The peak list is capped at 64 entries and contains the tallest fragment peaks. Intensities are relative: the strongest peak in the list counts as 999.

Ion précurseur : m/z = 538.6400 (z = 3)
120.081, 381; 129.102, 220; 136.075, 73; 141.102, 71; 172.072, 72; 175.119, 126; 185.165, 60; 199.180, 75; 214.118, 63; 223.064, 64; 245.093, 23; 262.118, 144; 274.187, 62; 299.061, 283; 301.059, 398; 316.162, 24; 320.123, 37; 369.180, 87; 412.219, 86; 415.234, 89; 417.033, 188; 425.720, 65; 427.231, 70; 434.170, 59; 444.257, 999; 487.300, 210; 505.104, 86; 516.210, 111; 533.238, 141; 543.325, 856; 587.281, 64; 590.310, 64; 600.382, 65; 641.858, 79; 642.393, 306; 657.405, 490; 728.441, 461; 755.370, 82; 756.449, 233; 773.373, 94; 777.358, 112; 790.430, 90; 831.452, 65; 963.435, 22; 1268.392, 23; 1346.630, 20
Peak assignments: 175.119: y1, 274.187: y2, 487.300: y4, 600.382: y5, 657.405: y6, 728.441: y7, 773.373: b8, 412.219: b4-17, 755.370: b8-18
Leading candidate: QATKDAGTIAGLNVVR
Match confidence: 90%
Formula: C68H120N22O23
Monoisotopic mass: 1612.8897 Da
Precursor mass error: +5.3 ppm
Intensity explained: 22%
Protein: Heat shock 70 kDa protein C (hsp-3, P27420)
Protein positions: 187-202
Taxon: Caenorhabditis elegans
Observed mass: 1612.898 Da

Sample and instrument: The specimen is from Caenorhabditis elegans. Conditions of this sample: material: whole worms; extract: tryptic digest of worm lysate. The sample was digested using trypsin. MS/MS acquired on Q Exactive.